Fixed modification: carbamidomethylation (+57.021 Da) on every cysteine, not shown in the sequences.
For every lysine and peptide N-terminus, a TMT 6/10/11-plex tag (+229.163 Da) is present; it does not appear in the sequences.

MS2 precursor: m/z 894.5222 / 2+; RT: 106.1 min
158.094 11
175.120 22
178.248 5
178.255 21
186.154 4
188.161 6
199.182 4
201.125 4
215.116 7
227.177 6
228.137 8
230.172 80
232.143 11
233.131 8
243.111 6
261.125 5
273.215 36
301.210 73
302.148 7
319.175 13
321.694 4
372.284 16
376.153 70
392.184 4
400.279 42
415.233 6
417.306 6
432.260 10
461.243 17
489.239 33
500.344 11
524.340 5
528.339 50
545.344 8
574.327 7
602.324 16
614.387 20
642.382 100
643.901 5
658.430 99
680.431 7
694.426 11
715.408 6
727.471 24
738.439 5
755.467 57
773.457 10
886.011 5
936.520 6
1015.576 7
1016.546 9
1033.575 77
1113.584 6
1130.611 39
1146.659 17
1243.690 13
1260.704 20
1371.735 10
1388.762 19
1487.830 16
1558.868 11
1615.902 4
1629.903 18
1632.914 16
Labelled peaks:
m/z 642.38: b4
m/z 658.43: y6
m/z 230.17: tag ion
m/z 1033.58: y9
m/z 301.21: b1
m/z 376.15: int(PYD)
m/z 755.47: b5
m/z 528.34: b3
m/z 400.28: b2
m/z 1130.61: b8
m/z 273.22: a1
m/z 489.24: int(IPYD)
m/z 727.47: a5
m/z 175.12: y1
m/z 1260.70: y11
m/z 614.39: a4
m/z 1388.76: y12
m/z 1146.66: y10
m/z 602.32: int(PYDII)
m/z 1487.83: y13
m/z 372.28: a2
m/z 1243.69: b9
m/z 319.18: y3
m/z 500.34: a3
m/z 158.09: y1-17
m/z 232.14: y2
m/z 432.26: y4
m/z 773.46: y7
m/z 1371.74: y12-17
m/z 1016.55: y9-17
m/z 228.14: int(VQ)
m/z 233.13: int(PY-28)
m/z 545.34: y5
m/z 1015.58: b7
m/z 215.12: y2-17
m/z 302.15: y3-17
m/z 227.18: int(II)
m/z 243.11: int(QN)
m/z 415.23: y4-17
m/z 936.52: y8
m/z 1113.58: b8-17
m/z 715.41: int(PYDIIL)
m/z 886.01: parent-17(2+)
m/z 738.44: b5-17
m/z 261.13: int(PY)
m/z 201.13: int(LS)
m/z 392.18: int(YDI)
m/z 199.18: int(II-28)
Best match: AVQNIPYDIILSGR
Match confidence: 0.99
Modified residues: only the fixed ones
Monoisotopic mass: 1787.0144 Da
Precursor error: +8.6 ppm
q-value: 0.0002
Neutral mass: 1787.030 Da

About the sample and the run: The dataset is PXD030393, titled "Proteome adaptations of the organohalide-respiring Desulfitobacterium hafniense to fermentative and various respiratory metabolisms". The sample analysed here came from Desulfitobacterium hafniense DCB-2. Sample conditions: strain: DCB-2; material: cells; extract: OFF-Gel peptide fraction; fraction: 07. Proteolysis: trypsin. The mass spectrometer used was Orbitrap Fusion Lumos, with HCD as the fragmentation method.